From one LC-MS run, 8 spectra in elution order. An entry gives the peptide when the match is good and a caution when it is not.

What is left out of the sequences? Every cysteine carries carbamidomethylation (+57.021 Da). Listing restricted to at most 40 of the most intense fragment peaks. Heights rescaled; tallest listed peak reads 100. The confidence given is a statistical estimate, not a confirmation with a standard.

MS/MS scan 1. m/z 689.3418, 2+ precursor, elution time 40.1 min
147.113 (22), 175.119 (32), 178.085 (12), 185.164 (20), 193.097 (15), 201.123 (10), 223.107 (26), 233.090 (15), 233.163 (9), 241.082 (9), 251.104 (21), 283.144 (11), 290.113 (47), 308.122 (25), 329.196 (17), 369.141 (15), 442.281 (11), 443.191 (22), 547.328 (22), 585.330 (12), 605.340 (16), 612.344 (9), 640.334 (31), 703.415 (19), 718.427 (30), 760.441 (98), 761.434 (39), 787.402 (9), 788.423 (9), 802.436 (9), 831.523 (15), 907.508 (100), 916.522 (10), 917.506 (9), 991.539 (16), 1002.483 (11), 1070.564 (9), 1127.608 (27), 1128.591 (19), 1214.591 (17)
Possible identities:
1) YSGYFGGVTALSR	0.99
Calculated mass: 1376.6725 Da; Precursor error: -2.5 ppm; Share of listed intensity explained: 52%; Bond coverage: 7 of 12; Protein match: Beta-1,4-galactosyltransferase 4 (B4GALT4, O60513)
Interpreted peaks:
175.119	y(1)+
547.328	y(5)+
703.415	y(7)+
760.441	y(8)+
907.508	y(9)+
1070.564	y(10)+
1127.608	y(11)+
251.104	b(2)+
308.122	b(3)+
233.090	b(2)-H2O+
290.113	b(3)-H2O+
223.107	a(2)+
201.123	int(VT)

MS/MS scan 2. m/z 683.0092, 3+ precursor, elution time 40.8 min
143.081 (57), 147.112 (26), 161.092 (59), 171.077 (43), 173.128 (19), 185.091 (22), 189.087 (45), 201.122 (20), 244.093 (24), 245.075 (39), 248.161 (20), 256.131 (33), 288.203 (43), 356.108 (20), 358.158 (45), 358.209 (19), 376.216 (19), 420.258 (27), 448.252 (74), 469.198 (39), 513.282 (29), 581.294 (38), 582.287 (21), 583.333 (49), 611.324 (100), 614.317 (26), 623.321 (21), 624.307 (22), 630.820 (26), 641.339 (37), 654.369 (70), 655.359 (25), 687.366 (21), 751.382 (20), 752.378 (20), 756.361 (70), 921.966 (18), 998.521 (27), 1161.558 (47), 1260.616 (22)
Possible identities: unidentified

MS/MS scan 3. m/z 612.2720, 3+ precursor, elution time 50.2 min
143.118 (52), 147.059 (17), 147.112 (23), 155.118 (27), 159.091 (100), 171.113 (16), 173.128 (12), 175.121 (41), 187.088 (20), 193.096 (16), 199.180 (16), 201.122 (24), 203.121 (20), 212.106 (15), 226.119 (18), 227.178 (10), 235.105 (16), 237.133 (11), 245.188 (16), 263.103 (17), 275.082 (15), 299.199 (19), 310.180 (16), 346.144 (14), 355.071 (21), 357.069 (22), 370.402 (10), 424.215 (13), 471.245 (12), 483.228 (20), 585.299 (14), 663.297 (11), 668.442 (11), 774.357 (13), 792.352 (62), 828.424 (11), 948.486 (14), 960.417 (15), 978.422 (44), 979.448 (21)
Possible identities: no confident match

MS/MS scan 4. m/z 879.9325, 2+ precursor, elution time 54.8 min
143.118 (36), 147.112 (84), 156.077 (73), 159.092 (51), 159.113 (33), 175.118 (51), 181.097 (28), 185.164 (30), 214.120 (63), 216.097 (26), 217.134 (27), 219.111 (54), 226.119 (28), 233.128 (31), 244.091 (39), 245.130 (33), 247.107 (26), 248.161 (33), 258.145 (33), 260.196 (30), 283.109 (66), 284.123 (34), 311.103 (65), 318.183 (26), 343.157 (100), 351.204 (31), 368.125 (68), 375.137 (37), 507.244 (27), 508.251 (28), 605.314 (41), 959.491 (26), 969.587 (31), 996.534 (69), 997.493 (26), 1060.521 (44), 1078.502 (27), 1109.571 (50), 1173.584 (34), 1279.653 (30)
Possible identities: unidentified

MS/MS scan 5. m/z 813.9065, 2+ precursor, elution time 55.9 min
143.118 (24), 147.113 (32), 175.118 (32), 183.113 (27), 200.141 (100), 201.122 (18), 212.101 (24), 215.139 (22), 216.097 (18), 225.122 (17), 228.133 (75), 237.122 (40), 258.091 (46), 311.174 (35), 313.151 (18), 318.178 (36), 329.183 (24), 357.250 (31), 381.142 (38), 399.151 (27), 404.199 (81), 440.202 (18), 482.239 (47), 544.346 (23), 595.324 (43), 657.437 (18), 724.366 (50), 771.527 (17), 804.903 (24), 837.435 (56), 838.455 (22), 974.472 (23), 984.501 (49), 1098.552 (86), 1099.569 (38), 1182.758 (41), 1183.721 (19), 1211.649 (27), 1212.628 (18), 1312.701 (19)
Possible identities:
1) QGETLNFLEIGYSR	0.99
Calculated mass: 1625.8049 Da; Precursor error: -4.0 ppm; Share of listed intensity explained: 33%; Bond coverage: 9 of 13; Protein match: Extracellular matrix protein 1 (ECM1, Q16610)
Interpreted peaks:
175.118	y(1)+
482.239	y(4)+
595.324	y(5)+
724.366	y(6)+
837.435	y(7)+
984.501	y(8)+
1098.552	y(9)+
1211.649	y(10)+
1312.701	y(11)+
399.151	b(4)-NH3+
804.903	p-H2O++
Probable co-eluting peptide: NLTNPNTVIILIGNK, charge 2, m/z 812.48; its peaks: y(1)+ 147.113, b(2)+ 228.133, y(3)+ 318.178, b(3)+ 329.183, y(5)+ 544.346, y(6)+ 657.437

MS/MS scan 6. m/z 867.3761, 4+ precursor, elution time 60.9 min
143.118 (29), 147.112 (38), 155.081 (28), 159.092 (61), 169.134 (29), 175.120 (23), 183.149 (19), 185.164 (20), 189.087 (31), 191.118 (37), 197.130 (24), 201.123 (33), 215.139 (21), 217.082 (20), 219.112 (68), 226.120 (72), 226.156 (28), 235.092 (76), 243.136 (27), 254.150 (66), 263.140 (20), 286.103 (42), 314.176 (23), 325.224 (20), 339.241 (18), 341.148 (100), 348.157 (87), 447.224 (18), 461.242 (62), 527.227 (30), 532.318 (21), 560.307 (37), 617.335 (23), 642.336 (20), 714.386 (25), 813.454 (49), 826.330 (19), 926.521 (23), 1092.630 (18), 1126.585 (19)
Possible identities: no peptide assigned

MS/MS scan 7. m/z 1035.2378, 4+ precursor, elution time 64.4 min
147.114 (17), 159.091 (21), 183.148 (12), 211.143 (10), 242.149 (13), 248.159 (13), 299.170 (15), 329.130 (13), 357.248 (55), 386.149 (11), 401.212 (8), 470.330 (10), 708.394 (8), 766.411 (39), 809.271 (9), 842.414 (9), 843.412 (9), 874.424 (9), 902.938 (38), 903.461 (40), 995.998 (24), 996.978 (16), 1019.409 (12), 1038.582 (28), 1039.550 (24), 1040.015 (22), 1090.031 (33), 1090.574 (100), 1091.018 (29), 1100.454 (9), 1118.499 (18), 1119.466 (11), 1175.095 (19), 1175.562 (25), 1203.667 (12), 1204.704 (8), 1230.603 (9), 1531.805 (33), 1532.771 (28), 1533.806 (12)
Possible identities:
1) STCSGDSGGPLVCNGVLQGITSWGSEPCALPERPSLYTK	0.90
Calculated mass: 4136.9242 Da; Precursor error: -0.5 ppm; Share of listed intensity explained: 59%; Bond coverage: 14 of 38; Protein match: Prostate-specific antigen (KLK3, P07288)
Interpreted peaks:
147.114	y(1)+
248.159	y(2)+
708.394	y(6)+
1090.574	y(9)+
1203.667	y(10)+
1531.805	y(13)+
766.411	y(13)++
874.424	y(15)++
902.938	y(16)++
995.998	y(17)++
1090.031	y(19)++
1175.095	y(21)++
809.271	b(9)+
1019.409	b(11)+
1118.499	b(12)+
1230.603	y(22)-NH3++
1100.454	b(12)-H2O+
183.148	int(PL-CO)
211.143	int(PL)
242.149	int(LQ)
299.170	int(LQG)
329.130	int(PCA)
159.091	imm W

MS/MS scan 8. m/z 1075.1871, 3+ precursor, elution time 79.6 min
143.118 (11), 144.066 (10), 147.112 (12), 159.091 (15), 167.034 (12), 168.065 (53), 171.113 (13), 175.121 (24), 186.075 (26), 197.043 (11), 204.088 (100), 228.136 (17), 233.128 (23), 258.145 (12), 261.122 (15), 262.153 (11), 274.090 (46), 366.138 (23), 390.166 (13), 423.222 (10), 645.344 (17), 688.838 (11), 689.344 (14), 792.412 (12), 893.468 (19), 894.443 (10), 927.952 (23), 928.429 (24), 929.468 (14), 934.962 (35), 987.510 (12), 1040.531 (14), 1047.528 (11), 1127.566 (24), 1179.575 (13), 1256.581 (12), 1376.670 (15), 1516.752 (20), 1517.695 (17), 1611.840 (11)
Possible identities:
1) LNVFHWHLVDDPSFPYESFTFPELMR	0.90
Calculated mass: 3222.5273 Da; Precursor error: +3.8 ppm; Share of listed intensity explained: 26%; Bond coverage: 8 of 25; Protein match: Beta-hexosaminidase subunit alpha (HEXA, P06865)
Interpreted peaks:
175.121	y(1)+
645.344	y(5)+
792.412	y(6)+
893.468	y(7)+
1040.531	y(8)+
1127.566	y(9)+
228.136	b(2)+
1376.670	b(11)+
688.838	b(11)++
894.443	b(15)-NH3++
390.166	int(PYE)
159.091	imm W
689.344	b(11)++ M+1

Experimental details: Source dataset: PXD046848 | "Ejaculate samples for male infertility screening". The biological source of the sample is Homo sapiens. The sample: material: seminal plasma; clinical group: healthy normozoospermic fertile. The protease used was trypsin. The instrument in this experiment was Q Exactive HF.